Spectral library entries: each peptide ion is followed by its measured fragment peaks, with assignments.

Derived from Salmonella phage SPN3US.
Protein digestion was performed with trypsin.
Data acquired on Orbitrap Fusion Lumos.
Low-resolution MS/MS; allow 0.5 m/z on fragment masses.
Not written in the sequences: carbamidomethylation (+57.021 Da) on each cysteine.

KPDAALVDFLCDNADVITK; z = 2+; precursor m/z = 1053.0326
120.15 36 immonium F
129.29 63
147.10 47 y1
175.18 36
191.08 47
200.14 31
225.21 29
226.26 39 b2
230.27 29 y2-H2O
248.19 100 y2
284.25 59
323.21 32 b3-H2O
324.10 31
327.33 28
341.25 30 b3
355.15 48
361.22 44 y3
412.27 35 b4
448.29 38
452.25 30
460.26 52 y4
468.28 35
483.27 41 b5
575.38 31 y5
576.32 37
596.44 58 b6
667.35 28 a7
674.38 90
675.41 40
695.45 58 b7
760.40 43 y7
787.44 31
810.39 35 b8
817.37 28
907.58 32
939.52 34 b9-H2O
957.50 26 b9
1035.56 26 y9
1044.26 49 p-H2O++
1070.62 39 b10
Confidence: very strong, 99%

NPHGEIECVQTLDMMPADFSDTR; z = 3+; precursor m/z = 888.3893
120.17 15 immonium F
129.10 13
136.09 36
147.16 12
175.23 11 b3++ or y1
187.17 11
212.26 14 b2
215.14 11
244.17 13
276.19 40 y2
284.16 12
315.19 11
330.23 11
349.15 11 b3
417.26 21
454.61 21
458.26 11
460.31 10 y4-H2O or b8-H2O++
473.36 13
483.23 13
519.31 33
527.67 12
582.99 11 b10++
624.32 19 b11-H2O++
625.29 29 y5
633.30 22 b11++
643.36 17 y11++
736.41 11
740.26 11 y6
811.38 10 y7
833.41 80
834.36 11
873.37 22
908.40 100 y8
909.42 21
937.46 11 b8
946.44 16
1036.48 18 b9
1039.39 20 y9
1077.51 14
Confidence: very strong, 99%